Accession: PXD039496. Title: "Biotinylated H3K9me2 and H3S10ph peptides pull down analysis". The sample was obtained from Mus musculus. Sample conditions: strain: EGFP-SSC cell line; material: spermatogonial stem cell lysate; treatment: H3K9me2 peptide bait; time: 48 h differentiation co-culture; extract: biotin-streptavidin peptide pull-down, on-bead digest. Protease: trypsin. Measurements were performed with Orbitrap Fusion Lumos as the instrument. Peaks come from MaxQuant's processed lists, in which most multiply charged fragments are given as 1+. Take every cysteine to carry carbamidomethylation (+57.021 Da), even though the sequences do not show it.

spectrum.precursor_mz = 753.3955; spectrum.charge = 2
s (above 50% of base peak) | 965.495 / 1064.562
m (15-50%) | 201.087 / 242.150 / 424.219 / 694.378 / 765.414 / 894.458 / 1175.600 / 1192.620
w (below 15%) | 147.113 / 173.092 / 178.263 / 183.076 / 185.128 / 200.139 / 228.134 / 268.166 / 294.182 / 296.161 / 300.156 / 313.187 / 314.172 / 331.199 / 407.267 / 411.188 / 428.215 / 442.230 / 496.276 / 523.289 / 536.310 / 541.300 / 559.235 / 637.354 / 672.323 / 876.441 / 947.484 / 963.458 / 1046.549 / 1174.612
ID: EALQVAEAGTELFK
Confidence: confident, 99%
Modifications: none; Elemental formula: C67H108N16O23; Monoisotopic mass: 1504.7773 Da; Mass error: -0.6 ppm; Backbone bonds with an ion: 12 of 13; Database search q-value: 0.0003; Measured neutral mass: 1504.776 Da; Order not shown by the fragments: E1-A2
Fragment ions: 147.113 -> y1, 294.182 -> y2, 407.267 -> y3, 536.310 -> y4, 637.354 -> y5, 694.378 -> y6, 765.414 -> y7, 894.458 -> y8, 965.495 -> y9, 1064.562 -> y10, 1192.620 -> y11, 201.087 -> b2, 314.172 -> b3, 442.230 -> b4, 541.300 -> b5, 876.441 -> y8-H2O, 947.484 -> y9-H2O, 1046.549 -> y10-H2O, 1174.612 -> y11-H2O, 1175.600 -> y11-NH3, 183.076 -> b2-H2O, 296.161 -> b3-H2O, 424.219 -> b4-H2O, 523.289 -> b5-H2O, 173.092 -> a2, 185.128 -> int AL, 200.139 -> int QV-CO, 228.134 -> int QV, 242.150 -> int LQ, 300.156 -> int VAE, 313.187 -> int ALQ, 428.215 -> int QVAE